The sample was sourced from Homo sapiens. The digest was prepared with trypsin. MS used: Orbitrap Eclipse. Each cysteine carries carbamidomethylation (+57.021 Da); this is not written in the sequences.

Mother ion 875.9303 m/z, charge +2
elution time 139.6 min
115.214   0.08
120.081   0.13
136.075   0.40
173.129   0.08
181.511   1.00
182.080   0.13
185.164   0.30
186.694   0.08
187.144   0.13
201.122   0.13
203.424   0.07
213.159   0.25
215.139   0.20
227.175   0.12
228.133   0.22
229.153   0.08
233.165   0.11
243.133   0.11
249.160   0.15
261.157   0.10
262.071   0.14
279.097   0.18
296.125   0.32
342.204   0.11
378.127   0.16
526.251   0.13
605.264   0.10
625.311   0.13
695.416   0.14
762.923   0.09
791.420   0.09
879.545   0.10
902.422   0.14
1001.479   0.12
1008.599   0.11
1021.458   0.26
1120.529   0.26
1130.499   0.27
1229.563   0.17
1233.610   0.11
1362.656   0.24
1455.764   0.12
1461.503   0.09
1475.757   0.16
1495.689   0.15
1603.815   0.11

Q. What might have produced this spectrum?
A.
- FDDLNPEAVEVLLNY - 0.99

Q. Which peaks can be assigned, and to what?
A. imm F at 120.081; imm Y at 136.075; y1 at 182.080; y2-NH3 at 279.097; y2 at 296.125; int. EVL at 342.204; b3 at 378.127; int. PEAVE at 526.251; b5 at 605.264; b10 at 1130.499; b11 at 1229.563; b13 at 1455.764; y14 at 1603.815

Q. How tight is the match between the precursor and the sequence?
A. The calculated m/z is 875.9303, so the error is 0.0 ppm.